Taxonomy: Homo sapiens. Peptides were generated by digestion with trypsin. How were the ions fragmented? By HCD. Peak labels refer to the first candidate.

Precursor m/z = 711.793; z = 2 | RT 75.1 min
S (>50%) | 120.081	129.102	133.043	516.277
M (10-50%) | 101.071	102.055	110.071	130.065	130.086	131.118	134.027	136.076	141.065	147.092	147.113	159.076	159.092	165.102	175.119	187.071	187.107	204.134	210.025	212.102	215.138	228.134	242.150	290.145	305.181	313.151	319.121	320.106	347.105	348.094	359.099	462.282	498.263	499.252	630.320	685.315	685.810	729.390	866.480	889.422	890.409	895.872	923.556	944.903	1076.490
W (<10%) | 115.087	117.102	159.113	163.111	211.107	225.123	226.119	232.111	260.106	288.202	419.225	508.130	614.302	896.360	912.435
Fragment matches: {"147.11": "y1", "204.13": "y2", "305.18": "y3", "419.23": "y4", "516.28": "y5", "890.41": "y8", "1076.49": "y9", "187.07": "b2", "347.11": "b3", "129.10": "y1-H2O", "130.09": "y1-NH3", "187.11": "y2-NH3", "498.26": "y5-H2O", "499.25": "y5-NH3", "159.08": "a2", "313.15": "int PNT", "102.06": "Imm-E", "133.04": "Imm-C(cam)", "159.09": "Imm-W"}
Putative peptide: GEC(+57.02)WC(+57.02)VN(+0.98)PNTGK (0.65) / GEC(+57.02)WC(+57.02)VNPNTGK at M+1 (0.30)
Deamidation and a 13C precursor both add about 1 Da.
From protein: Insulin-like growth factor-binding protein 2 (IGFBP2, P18065); Location: 281-292; Protein's organism: Homo sapiens